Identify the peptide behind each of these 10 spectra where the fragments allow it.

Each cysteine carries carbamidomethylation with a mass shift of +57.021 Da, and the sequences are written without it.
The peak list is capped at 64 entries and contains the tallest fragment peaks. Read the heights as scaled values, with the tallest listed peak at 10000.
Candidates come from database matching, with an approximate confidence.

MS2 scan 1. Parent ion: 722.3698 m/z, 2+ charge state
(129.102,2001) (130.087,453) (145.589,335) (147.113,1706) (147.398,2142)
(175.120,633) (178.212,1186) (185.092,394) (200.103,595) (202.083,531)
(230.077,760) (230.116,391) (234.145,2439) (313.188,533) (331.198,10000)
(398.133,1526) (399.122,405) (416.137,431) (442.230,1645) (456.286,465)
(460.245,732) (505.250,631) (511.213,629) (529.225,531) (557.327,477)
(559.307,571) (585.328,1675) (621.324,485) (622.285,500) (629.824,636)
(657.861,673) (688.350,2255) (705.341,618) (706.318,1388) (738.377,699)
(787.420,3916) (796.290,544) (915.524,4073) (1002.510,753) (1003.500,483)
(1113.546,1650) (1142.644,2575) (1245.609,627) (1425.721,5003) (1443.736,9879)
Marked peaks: {"147.113": "y1", "234.145": "y2", "331.198": "y3", "460.245": "y4", "559.307": "y5", "688.350": "y6", "787.420": "y7", "915.524": "y8", "1142.644": "y10", "416.137": "b4", "529.225": "b5", "1113.546": "b10", "129.102": "y1-H2O", "130.087": "y1-NH3", "313.188": "y3-H2O", "442.230": "y4-H2O", "398.133": "b4-H2O", "399.122": "b4-NH3", "511.213": "b5-H2O", "738.377": "b7-H2O", "1443.736": "prec", "185.092": "PS internal", "202.083": "N[+0.9840]N-CO internal", "230.077": "N[+0.9840]N internal", "456.286": "KVEV internal"}
Proposed sequence: EGN[+0.9840]NIKVEVEPSK [95%]
Mods: deamidation on N3; Calculated monoisotopic mass: 1442.7253 Da; Intensity explained: 72%; Backbone bonds with an ion: 10 of 12

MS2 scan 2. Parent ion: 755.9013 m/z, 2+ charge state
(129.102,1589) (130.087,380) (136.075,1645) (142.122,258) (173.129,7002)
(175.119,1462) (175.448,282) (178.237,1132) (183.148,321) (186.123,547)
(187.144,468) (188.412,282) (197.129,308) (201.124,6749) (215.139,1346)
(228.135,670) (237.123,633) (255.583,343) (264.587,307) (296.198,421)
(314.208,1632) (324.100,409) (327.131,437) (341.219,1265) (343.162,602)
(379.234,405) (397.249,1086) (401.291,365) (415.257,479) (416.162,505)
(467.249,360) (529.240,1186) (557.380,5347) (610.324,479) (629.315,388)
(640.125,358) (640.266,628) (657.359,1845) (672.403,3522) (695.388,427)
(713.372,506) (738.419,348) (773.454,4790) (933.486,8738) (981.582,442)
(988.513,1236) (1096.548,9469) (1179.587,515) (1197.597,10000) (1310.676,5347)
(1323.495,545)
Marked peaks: {"175.119": "y1", "401.291": "y3", "557.380": "y5", "672.403": "y6", "773.454": "y7", "933.486": "y8", "467.249": "y8 2+", "1096.548": "y9", "1197.597": "y10", "1310.676": "y11", "201.124": "b2", "314.208": "b3", "415.257": "b4", "1179.587": "y10-H2O", "296.198": "b3-H2O", "397.249": "b4-H2O", "173.129": "a2", "187.144": "LT-CO internal", "197.129": "LT-H2O internal", "215.139": "LT internal", "324.100": "YC internal", "136.075": "imm Y"}
Proposed sequence: TVLTYCTN[+0.9840]GVLLR [99%]
Mods: deamidation on N8; Calculated monoisotopic mass: 1509.7861 Da; Intensity explained: 80%; Backbone bonds with an ion: 9 of 12

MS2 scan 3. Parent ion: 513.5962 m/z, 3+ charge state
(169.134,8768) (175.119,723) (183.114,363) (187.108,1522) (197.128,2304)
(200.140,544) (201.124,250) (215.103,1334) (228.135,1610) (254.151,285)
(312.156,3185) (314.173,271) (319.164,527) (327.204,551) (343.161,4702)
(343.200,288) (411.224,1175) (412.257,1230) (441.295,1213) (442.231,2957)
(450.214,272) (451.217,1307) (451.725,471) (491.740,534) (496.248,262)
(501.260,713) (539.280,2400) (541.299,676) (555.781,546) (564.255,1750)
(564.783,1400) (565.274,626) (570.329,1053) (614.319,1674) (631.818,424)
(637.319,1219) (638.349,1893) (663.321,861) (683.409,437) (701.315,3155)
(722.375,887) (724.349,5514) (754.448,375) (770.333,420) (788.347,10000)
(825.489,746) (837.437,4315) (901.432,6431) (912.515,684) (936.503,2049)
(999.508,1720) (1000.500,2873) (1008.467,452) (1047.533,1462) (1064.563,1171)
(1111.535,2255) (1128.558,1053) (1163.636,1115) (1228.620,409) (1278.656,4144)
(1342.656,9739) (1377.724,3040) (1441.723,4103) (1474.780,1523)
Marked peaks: {"175.119": "y1", "450.214": "y3", "564.255": "y4", "701.315": "y5", "788.347": "y6", "901.432": "y7", "451.217": "y7 2+", "1000.500": "y8", "1128.558": "y9", "564.783": "y9 2+", "614.319": "y10 2+", "1342.656": "y11", "1441.723": "y12", "197.128": "b2", "312.156": "b3", "411.224": "b4", "539.280": "b5", "638.349": "b6", "637.319": "y5-CH4SO", "724.349": "y6-CH4SO", "770.333": "y6-H2O", "837.437": "y7-CH4SO", "936.503": "y8-CH4SO", "1064.563": "y9-CH4SO", "1111.535": "y9-NH3", "555.781": "y9-H2O 2+", "1163.636": "y10-CH4SO", "1278.656": "y11-CH4SO", "663.321": "y11-NH3 2+", "1377.724": "y12-CH4SO", "169.134": "a2", "183.114": "IS-H2O internal", "187.108": "VD-CO internal", "200.140": "VQ-CO internal", "201.124": "IS internal", "215.103": "VD internal", "228.135": "VQ internal", "314.173": "VDV internal", "327.204": "VQV internal", "343.161": "DVQ internal", "442.231": "VDVQ internal"}
Proposed sequence: PVDVQVISHNM[+15.9949]QR [99%]
Mods: oxidation on M11; Calculated monoisotopic mass: 1537.7671 Da; Intensity explained: 86%; Backbone bonds with an ion: 11 of 12

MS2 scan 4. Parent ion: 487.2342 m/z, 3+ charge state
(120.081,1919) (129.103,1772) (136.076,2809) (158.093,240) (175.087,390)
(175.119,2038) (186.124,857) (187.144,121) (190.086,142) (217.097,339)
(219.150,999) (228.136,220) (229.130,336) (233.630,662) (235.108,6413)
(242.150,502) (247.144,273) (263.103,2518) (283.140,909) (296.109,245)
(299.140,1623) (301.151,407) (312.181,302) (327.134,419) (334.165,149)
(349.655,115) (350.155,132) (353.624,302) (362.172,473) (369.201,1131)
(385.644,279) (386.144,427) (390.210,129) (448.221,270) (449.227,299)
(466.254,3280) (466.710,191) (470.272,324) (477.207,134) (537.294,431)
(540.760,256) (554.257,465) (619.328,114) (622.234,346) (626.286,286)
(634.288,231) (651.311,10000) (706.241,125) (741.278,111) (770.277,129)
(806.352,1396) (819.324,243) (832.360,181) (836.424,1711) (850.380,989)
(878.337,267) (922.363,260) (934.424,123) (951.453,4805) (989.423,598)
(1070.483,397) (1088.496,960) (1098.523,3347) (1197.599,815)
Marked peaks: {"175.119": "y1", "554.257": "y4", "651.311": "y5", "390.210": "y6 2+", "836.424": "y7", "951.453": "y8", "1098.523": "y9", "1197.599": "y10", "263.103": "b2", "362.172": "b3", "158.093": "y1-NH3", "634.288": "y5-NH3", "934.424": "y8-NH3", "540.760": "y9-H2O 2+", "235.108": "a2", "186.124": "GK internal", "219.150": "FV-CO internal", "247.144": "FV internal", "301.151": "N[+0.9840]GK internal", "448.221": "FN[+0.9840]GK internal", "120.081": "imm F", "136.076": "imm Y"}
Proposed sequence: DFVFN[+0.9840]GKPYTDR [99%]
Mods: deamidation on N5; Calculated monoisotopic mass: 1458.6779 Da; Intensity explained: 66%; Backbone bonds with an ion: 8 of 11

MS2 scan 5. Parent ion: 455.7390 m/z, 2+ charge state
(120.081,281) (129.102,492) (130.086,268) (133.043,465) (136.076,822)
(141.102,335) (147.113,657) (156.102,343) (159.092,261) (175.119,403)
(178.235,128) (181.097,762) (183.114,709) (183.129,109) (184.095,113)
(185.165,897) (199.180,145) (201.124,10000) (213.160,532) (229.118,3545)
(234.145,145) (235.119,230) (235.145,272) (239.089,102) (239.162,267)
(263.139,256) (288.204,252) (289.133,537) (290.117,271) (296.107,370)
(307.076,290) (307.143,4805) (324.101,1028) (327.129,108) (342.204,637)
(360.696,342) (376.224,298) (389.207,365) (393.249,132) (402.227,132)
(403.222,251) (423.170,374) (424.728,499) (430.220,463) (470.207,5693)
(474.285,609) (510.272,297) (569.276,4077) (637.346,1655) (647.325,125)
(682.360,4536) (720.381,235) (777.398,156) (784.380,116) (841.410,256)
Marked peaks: {"147.113": "y1", "307.143": "y2", "470.207": "y3", "569.276": "y4", "682.360": "y5", "229.118": "b2", "342.204": "b3", "129.102": "y1-H2O", "130.086": "y1-NH3", "289.133": "y2-H2O", "290.117": "y2-NH3", "201.124": "a2", "185.165": "LV-CO internal", "213.160": "LV internal", "235.145": "VY-CO internal", "263.139": "VY internal", "296.107": "YC-CO internal", "324.101": "YC internal", "376.224": "LVY internal", "423.170": "VYC internal", "133.043": "imm C(cam)", "136.076": "imm Y"}
Proposed sequence: DLLVYCK [99%]
Mods: only the fixed ones; Calculated monoisotopic mass: 909.4630 Da; Intensity explained: 79%; Backbone bonds with an ion: 5 of 6

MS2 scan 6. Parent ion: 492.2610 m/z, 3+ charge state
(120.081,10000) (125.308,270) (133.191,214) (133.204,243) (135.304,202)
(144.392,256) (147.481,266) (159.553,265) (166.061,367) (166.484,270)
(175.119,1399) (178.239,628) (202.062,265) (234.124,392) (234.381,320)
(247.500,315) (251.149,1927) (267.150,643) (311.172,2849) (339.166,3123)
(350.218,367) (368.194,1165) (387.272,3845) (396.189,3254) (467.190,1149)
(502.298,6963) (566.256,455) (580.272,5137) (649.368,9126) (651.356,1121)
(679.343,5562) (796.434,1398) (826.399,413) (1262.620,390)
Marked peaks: {"175.119": "y1", "387.272": "y3", "502.298": "y4", "649.368": "y5", "796.434": "y6", "251.149": "b2", "350.218": "b3", "580.272": "b5", "679.343": "b6", "467.190": "HVN[+0.9840]D internal", "120.081": "imm F"}
Proposed sequence: IHVN[+0.9840]DVFFDLVR [95%]
Mods: deamidation on N4; Calculated monoisotopic mass: 1473.7616 Da; Intensity explained: 73%; Backbone bonds with an ion: 8 of 11

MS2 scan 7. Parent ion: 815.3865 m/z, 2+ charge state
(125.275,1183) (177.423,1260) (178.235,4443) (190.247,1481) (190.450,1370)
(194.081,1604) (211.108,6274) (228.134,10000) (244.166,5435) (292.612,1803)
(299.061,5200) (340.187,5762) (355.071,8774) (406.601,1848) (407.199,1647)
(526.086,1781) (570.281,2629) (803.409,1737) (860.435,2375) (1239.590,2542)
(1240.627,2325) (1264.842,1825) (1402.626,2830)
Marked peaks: {"244.166": "y2", "803.409": "y7", "860.435": "y8", "1239.590": "y11", "1402.626": "y12", "228.134": "b2", "211.108": "b2-NH3"}
Proposed sequence: VQYTDYGN[+0.9840]TETLPK [80%]

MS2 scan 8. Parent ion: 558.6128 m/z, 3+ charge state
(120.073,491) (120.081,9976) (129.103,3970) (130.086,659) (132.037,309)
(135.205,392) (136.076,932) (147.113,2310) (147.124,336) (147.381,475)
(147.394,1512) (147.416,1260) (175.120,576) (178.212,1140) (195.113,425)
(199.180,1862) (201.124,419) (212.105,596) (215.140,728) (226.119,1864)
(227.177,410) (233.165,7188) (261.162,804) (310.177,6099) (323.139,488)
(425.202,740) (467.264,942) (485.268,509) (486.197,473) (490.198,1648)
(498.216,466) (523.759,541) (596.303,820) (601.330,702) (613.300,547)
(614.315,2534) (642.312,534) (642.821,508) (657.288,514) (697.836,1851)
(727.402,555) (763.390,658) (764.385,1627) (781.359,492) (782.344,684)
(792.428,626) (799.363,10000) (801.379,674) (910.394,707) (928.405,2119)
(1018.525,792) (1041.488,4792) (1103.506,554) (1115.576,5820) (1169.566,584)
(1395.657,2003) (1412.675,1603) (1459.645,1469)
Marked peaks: {"147.113": "y1", "310.177": "y2", "425.202": "y3", "799.363": "y6", "928.405": "y7", "1041.488": "y8", "1169.566": "y9", "642.312": "y10 2+", "1412.675": "y11", "763.390": "y12 2+", "261.162": "b2", "129.103": "y1-H2O", "130.086": "y1-NH3", "781.359": "y6-H2O", "782.344": "y6-NH3", "910.394": "y7-H2O", "1395.657": "y11-NH3", "697.836": "y11-H2O 2+", "727.402": "b6-H2O", "233.165": "a2", "212.105": "PN internal", "485.268": "LENK internal", "120.081": "imm F", "136.076": "imm Y"}
Proposed sequence: FLENKLEPNYDYK picked at isotope +1 [99%]
Mods: none; Calculated monoisotopic mass: 1671.8144 Da; Intensity explained: 64%; Backbone bonds with an ion: 10 of 12

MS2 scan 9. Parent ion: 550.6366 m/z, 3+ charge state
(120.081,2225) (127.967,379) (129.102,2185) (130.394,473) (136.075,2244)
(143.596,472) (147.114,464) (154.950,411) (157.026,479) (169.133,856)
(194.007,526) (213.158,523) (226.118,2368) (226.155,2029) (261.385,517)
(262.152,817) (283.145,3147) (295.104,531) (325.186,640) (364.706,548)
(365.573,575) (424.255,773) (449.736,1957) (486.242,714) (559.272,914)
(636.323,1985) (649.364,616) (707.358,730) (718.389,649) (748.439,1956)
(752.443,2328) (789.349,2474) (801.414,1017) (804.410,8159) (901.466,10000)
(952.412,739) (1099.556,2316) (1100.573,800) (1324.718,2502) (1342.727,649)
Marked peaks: {"147.114": "y1", "636.323": "y6", "707.358": "y7", "804.410": "y8", "901.466": "y9", "1099.556": "y11", "1324.718": "y13", "325.186": "b3", "748.439": "b7", "129.102": "y1-H2O", "169.133": "a2", "226.118": "PQ internal", "226.155": "PK internal", "424.255": "PKPT internal"}
Proposed sequence: VPQPKPTPPASESSVK picked at isotope +1 [90%]
Mods: none; Calculated monoisotopic mass: 1647.8832 Da; Intensity explained: 58%; Backbone bonds with an ion: 7 of 15

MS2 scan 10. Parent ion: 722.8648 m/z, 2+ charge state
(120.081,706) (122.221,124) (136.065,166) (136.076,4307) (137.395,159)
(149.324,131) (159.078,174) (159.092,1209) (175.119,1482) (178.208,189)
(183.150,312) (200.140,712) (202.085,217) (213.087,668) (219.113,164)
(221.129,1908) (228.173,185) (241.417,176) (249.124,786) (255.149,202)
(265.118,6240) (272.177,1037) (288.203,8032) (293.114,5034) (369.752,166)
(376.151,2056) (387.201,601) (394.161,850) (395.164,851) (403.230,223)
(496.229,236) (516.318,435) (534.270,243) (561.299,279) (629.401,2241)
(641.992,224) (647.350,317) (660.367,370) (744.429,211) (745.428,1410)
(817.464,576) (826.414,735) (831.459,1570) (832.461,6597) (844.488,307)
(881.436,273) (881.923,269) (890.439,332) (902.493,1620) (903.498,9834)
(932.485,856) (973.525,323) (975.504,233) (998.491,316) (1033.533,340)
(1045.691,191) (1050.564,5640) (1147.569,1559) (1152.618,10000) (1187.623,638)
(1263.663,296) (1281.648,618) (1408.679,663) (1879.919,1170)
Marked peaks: {"175.119": "y1", "288.203": "y2", "403.230": "y3", "516.318": "y4", "629.401": "y5", "744.429": "y6", "831.459": "y7", "902.493": "y8", "293.114": "b2", "394.161": "b3", "376.151": "b3-H2O", "265.118": "a2", "120.081": "imm F", "136.076": "imm Y", "745.428": "y6 13C", "832.461": "y7 13C", "903.498": "y8 13C"}
Proposed sequence: YETFASDIIDLR picked at isotope +2 [99%]
Mods: none; Calculated monoisotopic mass: 1441.7089 Da; Intensity explained: 59%; Backbone bonds with an ion: 10 of 11

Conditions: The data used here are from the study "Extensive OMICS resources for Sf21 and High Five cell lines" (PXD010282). Species in the dataset: Spodoptera frugiperda and Trichoplusia ni. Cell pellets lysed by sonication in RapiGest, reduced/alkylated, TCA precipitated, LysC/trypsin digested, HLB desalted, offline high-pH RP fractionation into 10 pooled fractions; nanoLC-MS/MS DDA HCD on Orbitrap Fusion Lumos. For digestion, trypsin was used. Multiply charged fragments may be listed at their singly charged m/z, since the data were charge-deconvoluted.